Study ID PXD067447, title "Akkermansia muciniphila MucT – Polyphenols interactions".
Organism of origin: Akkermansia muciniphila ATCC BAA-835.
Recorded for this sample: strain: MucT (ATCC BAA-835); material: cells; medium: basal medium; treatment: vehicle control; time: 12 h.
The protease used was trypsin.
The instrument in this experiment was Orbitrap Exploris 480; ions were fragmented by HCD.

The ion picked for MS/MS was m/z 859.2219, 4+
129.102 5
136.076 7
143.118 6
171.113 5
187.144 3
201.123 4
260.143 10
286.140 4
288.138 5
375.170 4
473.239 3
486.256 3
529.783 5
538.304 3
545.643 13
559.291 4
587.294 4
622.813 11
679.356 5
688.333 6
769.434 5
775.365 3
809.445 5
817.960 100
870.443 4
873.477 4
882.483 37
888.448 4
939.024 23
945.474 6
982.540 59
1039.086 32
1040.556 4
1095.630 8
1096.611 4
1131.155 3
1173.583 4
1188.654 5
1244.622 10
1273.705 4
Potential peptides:
* C(+71.04)LSALESLGLDALLSIEPPTAPWRGKVEQIR, more likely than not
Measured neutral mass: 3432.858 Da
Ions assigned: 817.96 y14^2; 982.54 y17^2; 882.48 y15^2; 1039.09 y18^2; 939.02 y16^2; 545.64 y14^3; 1244.62 b12; 260.14 a2; 1095.63 y19^2; 688.33 b6; 945.47 b9; 143.12 int LG-CO; 769.43 y13^2; 288.14 b2; 809.45 y14-NH3^2; 1188.65 y21^2; 171.11 int LG; 888.45 b8; 1273.71 y23^2; 286.14 int GLD; 1173.58 b11; 201.12 int LS; 375.17 b3; 870.44 b8-H2O; 559.29 b5; 873.48 y15-H2O^2; 775.37 b7